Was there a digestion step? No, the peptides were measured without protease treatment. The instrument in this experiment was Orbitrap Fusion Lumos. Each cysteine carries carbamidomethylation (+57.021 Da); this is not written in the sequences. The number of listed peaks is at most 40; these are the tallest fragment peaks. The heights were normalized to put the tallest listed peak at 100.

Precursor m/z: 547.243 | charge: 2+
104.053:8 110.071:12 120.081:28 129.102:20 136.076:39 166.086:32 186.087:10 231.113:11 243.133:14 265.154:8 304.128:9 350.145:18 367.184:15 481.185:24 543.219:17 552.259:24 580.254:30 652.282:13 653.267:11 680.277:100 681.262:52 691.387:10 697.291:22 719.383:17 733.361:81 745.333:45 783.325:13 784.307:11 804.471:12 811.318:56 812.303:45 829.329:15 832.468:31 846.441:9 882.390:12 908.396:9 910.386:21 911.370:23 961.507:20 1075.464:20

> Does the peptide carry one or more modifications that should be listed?
No, there is none to report.

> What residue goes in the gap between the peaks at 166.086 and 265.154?
Here the gap is 99.068, a match for valine (V) with its residue mass of 99.068.

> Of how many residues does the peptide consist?
Residues: 9.

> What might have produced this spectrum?
QGYPDHMVF, high

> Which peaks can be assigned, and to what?
104.053 = M immonium; 110.071 = H immonium; 120.081 = F immonium; 136.076 = Y immonium; 166.086 = y1; 186.087 = b2; 265.154 = y2; 350.145 = PDH internal; 481.185 = PDHM internal; 543.219 = b5-H2O; 580.254 = PDHMV internal; 680.277 = b6-H2O; 681.262 = b6-NH3; 745.333 = y6; 811.318 = b7-H2O; 812.303 = b7-NH3; 829.329 = b7; 908.396 = y7; 910.386 = b8-H2O; 911.370 = b8-NH3

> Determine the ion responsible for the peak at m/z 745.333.
The annotation at m/z 745.333 is y6, which stands for the last 6 residues (PDHMVF), charge 1+.

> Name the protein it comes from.
Unconventional myosin-XVIIIa (MYO18A, Q92614, Homo sapiens), residues 1110 to 1118.

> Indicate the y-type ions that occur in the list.
y1, y2, y6 and y7.

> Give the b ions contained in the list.
b2 and b7.